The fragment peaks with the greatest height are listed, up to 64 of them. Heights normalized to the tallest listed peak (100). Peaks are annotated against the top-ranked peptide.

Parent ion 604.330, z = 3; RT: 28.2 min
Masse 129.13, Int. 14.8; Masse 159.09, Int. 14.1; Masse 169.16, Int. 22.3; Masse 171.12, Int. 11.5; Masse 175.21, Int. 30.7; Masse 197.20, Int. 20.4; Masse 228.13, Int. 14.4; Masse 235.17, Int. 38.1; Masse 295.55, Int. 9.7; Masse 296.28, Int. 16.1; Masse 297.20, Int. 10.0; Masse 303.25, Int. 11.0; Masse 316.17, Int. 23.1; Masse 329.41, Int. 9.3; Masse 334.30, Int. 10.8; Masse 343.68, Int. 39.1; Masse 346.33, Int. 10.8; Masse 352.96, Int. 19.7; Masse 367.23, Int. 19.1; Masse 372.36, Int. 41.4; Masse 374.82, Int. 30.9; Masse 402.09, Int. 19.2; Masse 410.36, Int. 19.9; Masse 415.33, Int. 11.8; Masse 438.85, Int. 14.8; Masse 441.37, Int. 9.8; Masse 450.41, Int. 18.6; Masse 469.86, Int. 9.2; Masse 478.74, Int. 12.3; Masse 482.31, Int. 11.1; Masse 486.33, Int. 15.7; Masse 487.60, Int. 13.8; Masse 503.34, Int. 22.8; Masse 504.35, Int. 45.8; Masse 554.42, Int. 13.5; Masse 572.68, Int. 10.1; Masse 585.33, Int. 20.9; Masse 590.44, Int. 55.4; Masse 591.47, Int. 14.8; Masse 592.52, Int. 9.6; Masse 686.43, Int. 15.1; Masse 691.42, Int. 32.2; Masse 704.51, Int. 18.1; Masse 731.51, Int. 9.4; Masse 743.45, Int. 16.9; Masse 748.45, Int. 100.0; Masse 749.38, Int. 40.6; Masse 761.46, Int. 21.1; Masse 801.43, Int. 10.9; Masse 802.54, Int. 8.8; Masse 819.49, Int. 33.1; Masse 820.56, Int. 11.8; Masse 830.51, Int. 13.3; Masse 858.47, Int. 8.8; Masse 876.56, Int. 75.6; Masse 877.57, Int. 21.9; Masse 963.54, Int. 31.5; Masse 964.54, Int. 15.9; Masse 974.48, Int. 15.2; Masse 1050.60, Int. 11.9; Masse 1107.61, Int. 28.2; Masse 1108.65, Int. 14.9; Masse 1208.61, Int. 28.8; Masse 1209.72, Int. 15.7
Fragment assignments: {"y1": 175.21, "y2": 303.25, "y4": 503.34, "y5": 590.44, "y6": 691.42, "y6^2": 346.33, "y7": 748.45, "y7^2": 374.82, "y8": 819.49, "y8^2": 410.36, "y9": 876.56, "y9^2": 438.85, "y10": 963.54, "y10^2": 482.31, "y11": 1050.60, "y12": 1107.61, "y12^2": 554.42, "y13": 1208.61, "b2": 235.17, "b3": 334.30, "b5": 504.35, "b7": 704.51, "b7^2": 352.96, "b8": 761.46, "y8-18": 801.43, "y9-18": 858.47, "b3-18": 316.17, "b4-18": 415.33, "b6-18": 585.33, "b7-18": 686.43, "b8-18": 743.45, "b9-18": 830.51, "b5-18 or y4-17": 486.33, "y5 iso1": 591.47, "y7 iso1": 749.38, "y8 iso1": 820.56, "y9 iso1": 877.57, "y10 iso1": 964.54, "y12 iso1": 1108.65, "y13 iso1": 1209.72}
Rank 1: HPVVAVTGSSGAGTSTVKR
Match confidence: 99%
Monoisotopic mass: 1809.9697 Da
Matched intensity: 72%
Bond coverage: 15 of 18
Order not fixed by the main ion series: H1-P2, V4-A5, T16-V17

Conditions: Digest: trypsin. The instrument in this experiment was Orbitrap Fusion; ions were fragmented by HCD. Fragment masses are of low resolution, good to about 0.5 m/z.